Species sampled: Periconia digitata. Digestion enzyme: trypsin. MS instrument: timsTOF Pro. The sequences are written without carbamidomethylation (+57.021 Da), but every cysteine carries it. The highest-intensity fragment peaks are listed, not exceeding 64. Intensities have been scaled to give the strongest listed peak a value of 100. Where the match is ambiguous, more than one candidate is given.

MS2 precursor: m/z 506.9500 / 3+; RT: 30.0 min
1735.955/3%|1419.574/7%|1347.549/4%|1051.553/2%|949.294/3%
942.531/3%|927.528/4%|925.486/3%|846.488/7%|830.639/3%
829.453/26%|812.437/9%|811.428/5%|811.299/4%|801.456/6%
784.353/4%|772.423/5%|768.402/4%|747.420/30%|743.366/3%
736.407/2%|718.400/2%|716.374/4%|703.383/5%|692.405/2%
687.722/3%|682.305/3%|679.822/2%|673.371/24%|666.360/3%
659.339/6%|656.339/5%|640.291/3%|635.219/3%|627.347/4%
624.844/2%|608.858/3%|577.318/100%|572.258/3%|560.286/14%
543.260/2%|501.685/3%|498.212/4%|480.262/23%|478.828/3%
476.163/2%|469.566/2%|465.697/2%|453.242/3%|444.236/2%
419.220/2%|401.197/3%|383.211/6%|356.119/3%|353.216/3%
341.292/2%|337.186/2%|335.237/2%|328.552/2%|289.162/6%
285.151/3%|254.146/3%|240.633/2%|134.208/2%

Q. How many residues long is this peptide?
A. 14 amino acid residues.

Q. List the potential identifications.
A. LGNFQLVGIPPAHR (high, 99%)

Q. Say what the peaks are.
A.
383.21 y3
480.26 y4
240.63 y4(2+)
577.32 y5
289.16 y5(2+)
747.42 y7
846.49 y8
703.38 y13(2+)
285.15 b3
560.29 b5
673.37 b6
772.42 b7
829.45 b8
942.53 b9
337.19 y6-NH3(2+)
666.36 y12-NH3(2+)
543.26 b5-NH3
656.34 b6-NH3
811.43 b8-H2O
812.44 b8-NH3
801.46 a8

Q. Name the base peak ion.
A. Identity of m/z 577.318: y5 - the last 5 residues (PPAHR), charge 1+.

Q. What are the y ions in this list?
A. y3, y4, y5, y7, y8 and y13.

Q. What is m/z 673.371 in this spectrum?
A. The peak at m/z 673.371 is b6: the first 6 residues (LGNFQL), charge 1+.